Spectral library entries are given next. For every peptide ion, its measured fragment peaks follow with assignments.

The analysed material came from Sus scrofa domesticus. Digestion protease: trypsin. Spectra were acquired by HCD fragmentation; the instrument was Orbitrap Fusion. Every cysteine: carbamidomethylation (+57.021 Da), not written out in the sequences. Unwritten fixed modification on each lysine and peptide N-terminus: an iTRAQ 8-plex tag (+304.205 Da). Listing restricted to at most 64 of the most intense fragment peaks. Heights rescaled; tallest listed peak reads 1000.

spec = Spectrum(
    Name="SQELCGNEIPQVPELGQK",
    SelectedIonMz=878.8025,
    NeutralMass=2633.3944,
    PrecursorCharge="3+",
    mz_values=np.array([124.087, 133.043, 136.076, 139.087, 141.094, 143.101, 145.111, 147.110, 149.116, 157.097, 159.105, 172.072, 175.120, 198.124, 199.108, 201.181, 203.184, 205.191, 219.192, 221.194, 223.201, 226.119, 227.102, 244.094, 284.087, 297.191, 301.114, 305.208, 325.187, 332.101, 340.187, 374.231, 392.241, 451.314, 461.144, 488.291, 502.288, 520.301, 525.267, 562.349, 579.372, 611.785, 621.349, 628.344, 636.393, 649.342, 671.377, 734.437, 749.479, 762.426, 831.466, 894.465, 922.456, 974.571, 975.574, 979.479, 1074.654, 1093.520, 1194.570, 1205.536, 1222.563, 1299.753, 1307.642, 1335.645]),
    intensity_values=np.array([47, 72, 35, 55, 100, 78, 39, 104, 48, 43, 46, 41, 45, 117, 73, 88, 130, 65, 83, 107, 52, 1000, 148, 48, 43, 53, 73, 121, 354, 70, 56, 42, 91, 294, 68, 146, 48, 117, 38, 42, 46, 319, 47, 52, 295, 357, 42, 45, 207, 376, 44, 46, 174, 43, 909, 109, 65, 201, 107, 38, 639, 197, 68, 256]),
    assignment=["", "imm C(cam)", "", "", "", "", "", "", "", "", "", "internal GN", "", "internal PQ-CO", "internal PE-CO", "", "", "", "", "", "", "internal PQ", "internal PE", "internal NE", "", "", "internal GNE", "", "internal PQV", "internal CGN", "internal EIP", "", "b1", "y1", "internal CGNE", "y6^2", "b2-H2O", "b2", "internal PELGQ", "y2-NH3", "y2", "", "a3", "", "y3", "b3", "", "a4", "y4", "b4", "", "a5", "b5", "", "y6", "b6", "", "b7", "a8", "b8-NH3", "b8", "y9", "a9", "b9"]
)
Reliability: almost certain